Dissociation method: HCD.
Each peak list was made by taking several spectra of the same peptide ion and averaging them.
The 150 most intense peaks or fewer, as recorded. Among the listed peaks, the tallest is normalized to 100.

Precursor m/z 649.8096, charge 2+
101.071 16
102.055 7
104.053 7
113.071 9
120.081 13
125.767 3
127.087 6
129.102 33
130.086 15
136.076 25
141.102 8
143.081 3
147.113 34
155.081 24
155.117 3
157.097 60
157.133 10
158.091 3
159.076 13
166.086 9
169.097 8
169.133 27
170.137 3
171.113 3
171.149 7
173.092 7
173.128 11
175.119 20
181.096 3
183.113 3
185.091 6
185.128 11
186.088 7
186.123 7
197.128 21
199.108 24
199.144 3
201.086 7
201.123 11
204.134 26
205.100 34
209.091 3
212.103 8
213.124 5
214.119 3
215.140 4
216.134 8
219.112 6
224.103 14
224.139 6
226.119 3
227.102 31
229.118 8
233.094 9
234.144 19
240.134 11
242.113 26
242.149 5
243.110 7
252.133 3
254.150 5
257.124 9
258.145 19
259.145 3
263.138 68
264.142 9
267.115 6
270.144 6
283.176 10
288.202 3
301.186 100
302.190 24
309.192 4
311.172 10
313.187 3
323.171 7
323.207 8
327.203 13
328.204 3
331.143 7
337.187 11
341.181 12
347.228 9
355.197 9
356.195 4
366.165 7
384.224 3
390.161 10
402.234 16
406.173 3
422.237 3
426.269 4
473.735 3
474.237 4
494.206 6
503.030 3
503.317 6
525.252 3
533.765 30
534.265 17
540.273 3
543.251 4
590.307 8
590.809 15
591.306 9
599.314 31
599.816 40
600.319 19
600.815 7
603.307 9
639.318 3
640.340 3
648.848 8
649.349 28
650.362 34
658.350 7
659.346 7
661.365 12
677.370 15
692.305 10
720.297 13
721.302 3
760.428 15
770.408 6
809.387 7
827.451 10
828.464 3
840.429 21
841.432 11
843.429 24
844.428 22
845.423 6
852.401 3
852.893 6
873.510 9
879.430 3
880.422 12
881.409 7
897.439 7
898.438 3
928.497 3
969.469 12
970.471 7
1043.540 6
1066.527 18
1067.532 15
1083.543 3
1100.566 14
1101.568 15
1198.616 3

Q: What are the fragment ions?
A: y1 147.113 | a2 205.100 | y1-18 129.102 | y9^2 533.765 | immonium Y 136.076 | y7 840.429 | y2 234.144 | y9 1066.527 | y9^2 isotope 534.265 | y9 isotope 1067.532 | y1-17 130.086 | y6 677.370 | y8 969.469 | y7 isotope 841.432 | b2 233.094 | y3 347.228 | y2-18 216.134 | y8 isotope 970.471 | immonium E 102.055 | immonium M 104.053 | y5 503.317 | y9-17^2 525.252

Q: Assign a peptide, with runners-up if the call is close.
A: {"TMPEYC(pam)GVISK": 0.99}

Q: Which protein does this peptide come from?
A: tRNA sulfurtransferase (thiI, P77718), residues 339 to 349.

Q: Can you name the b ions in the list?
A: b2.

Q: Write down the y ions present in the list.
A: y1, y2, y3, y5, y6, y7, y8 and y9.

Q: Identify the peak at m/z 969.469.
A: The peak at m/z 969.469 belongs to y8, i.e. the last 8 residues (EYCGVISK), charge 1+.